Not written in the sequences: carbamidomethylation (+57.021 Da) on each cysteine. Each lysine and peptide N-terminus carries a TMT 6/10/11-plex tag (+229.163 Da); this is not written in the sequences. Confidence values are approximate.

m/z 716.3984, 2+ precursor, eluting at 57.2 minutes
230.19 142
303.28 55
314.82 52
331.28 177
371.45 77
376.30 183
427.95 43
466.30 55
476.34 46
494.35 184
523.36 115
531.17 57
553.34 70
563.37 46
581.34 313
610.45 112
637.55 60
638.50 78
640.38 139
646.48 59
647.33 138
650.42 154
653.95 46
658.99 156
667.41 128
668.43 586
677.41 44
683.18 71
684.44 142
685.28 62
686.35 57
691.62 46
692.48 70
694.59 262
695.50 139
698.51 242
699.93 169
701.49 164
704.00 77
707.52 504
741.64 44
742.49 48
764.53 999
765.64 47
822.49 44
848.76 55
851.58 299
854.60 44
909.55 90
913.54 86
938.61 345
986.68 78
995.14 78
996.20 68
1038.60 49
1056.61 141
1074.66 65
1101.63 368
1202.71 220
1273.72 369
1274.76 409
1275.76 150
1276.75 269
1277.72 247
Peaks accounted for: y1 +K = 376.30, y2 +F = 523.36, y3 +S = 610.45, y4 +G = 667.41, y5 +P = 764.53, y6 +S = 851.58, y7 +S = 938.61, y8 +Y = 1101.63, b1 +T = 331.28, b2 +Y = 494.35, b3 +S = 581.34, b4 +S = 668.43, b6 +PG = 822.49, b7 +S = 909.55, b8 +F = 1056.61, b2-H2O = 476.34, b3-H2O = 563.37, b8-H2O = 1038.60, a1 = 303.28, a2 = 466.30, a3 = 553.34, a4 = 640.38, b4-H2O or y4-NH3 = 650.42, prec-H2O++ = 707.52, y5 13C = 765.64
Likeliest peptide: TYSSPGSFK (prob. 99%)
Explained intensity: 53%
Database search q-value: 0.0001
Organism: Homo sapiens
Observed mass: 1430.782 Da
Stretches of unproven order: none

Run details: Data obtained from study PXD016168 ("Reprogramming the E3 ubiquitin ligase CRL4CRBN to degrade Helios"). The specimen is from Homo sapiens. The sample: run type: fraction series; strain: Jurkat; material: cells; health: T-cell acute lymphoblastic leukemia cell line; time: 4 hours; tmt channels: vehicle (DMSO) x3, ALV1 1 µM, ALV2 1 µM; fraction: 14. Protease used: trypsin. The peptide ions were fragmented by CID; the mass spectrometer was Orbitrap Fusion Lumos. Fragments were measured at unit resolution, so match them within 0.5 m/z.